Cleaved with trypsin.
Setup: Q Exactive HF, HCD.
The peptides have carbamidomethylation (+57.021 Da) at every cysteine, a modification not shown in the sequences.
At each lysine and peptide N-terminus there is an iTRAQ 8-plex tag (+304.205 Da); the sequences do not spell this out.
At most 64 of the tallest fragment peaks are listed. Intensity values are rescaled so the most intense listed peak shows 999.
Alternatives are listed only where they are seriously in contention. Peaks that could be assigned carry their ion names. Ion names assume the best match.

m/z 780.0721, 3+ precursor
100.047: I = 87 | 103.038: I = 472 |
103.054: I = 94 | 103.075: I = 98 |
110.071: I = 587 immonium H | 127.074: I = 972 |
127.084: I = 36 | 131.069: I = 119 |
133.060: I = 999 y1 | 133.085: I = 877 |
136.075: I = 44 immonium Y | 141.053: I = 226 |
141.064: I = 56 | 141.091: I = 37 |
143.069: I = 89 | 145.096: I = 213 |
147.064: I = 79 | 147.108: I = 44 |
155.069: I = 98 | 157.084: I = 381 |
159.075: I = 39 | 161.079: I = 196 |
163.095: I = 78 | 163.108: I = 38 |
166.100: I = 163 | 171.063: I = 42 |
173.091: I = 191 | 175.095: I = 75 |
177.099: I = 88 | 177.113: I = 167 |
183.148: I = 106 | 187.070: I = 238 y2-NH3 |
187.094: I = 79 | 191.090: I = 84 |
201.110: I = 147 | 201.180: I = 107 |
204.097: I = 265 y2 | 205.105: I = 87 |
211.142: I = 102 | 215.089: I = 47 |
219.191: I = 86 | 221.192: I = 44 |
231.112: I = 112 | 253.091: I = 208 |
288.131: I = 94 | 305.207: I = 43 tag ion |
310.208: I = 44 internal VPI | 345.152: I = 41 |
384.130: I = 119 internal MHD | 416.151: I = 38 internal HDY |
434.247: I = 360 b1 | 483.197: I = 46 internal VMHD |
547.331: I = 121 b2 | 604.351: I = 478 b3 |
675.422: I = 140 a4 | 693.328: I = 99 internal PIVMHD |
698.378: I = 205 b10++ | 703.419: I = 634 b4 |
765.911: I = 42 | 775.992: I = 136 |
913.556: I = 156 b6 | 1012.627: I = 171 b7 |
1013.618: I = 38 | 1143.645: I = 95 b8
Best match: ELGVPIVMHDYLTGGFTAN [very high]
Modifications: only the fixed ones | Error: -1.6 ppm | Observed mass: 2337.194 Da | Termini: one end was not made by the enzyme